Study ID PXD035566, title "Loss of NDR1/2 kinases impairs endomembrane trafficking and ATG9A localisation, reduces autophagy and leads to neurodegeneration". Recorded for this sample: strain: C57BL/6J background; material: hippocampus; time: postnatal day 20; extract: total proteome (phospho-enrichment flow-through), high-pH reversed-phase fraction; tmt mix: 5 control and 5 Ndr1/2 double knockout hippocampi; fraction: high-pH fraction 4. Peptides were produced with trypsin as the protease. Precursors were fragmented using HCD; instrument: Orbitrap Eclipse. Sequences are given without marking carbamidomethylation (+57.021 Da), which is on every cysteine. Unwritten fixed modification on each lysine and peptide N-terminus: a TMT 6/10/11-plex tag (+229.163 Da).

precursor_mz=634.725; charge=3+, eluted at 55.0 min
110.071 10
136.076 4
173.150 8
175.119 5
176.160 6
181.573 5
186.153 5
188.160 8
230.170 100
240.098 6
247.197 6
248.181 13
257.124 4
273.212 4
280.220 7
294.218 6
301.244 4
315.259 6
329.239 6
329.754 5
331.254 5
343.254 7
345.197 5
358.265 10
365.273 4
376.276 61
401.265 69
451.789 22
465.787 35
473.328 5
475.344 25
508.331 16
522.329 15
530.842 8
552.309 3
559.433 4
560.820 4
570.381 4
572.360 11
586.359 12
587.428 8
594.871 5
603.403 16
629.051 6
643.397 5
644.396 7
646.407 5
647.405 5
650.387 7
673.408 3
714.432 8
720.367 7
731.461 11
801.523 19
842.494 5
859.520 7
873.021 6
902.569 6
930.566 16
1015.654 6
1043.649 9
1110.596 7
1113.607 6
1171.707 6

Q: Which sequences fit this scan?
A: KVDELQQQVK (confidence 99%)

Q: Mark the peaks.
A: 230.170 is cleaved tag, 257.124 is int. QQ, 294.218 is b1(2+), 358.265 is y1-H2O, 376.276 is y1, 401.265 is b3(2+), 465.787 is b4(2+), 475.344 is y2, 522.329 is b5(2+), 559.433 is a1, 586.359 is b6(2+), 587.428 is b1, 603.403 is y3, 629.051 is precursor-NH3(3+), 650.387 is b7(2+), 714.432 is y4-NH3, 731.461 is y4, 801.523 is b3, 842.494 is y5-NH3, 859.520 is y5, 902.569 is a4, 930.566 is b4, 1015.654 is a5, 1043.649 is b5, 1171.707 is b6

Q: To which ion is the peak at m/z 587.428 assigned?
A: The ion b1 gives the peak at m/z 587.428; it corresponds to the first residue (K), charge 1+.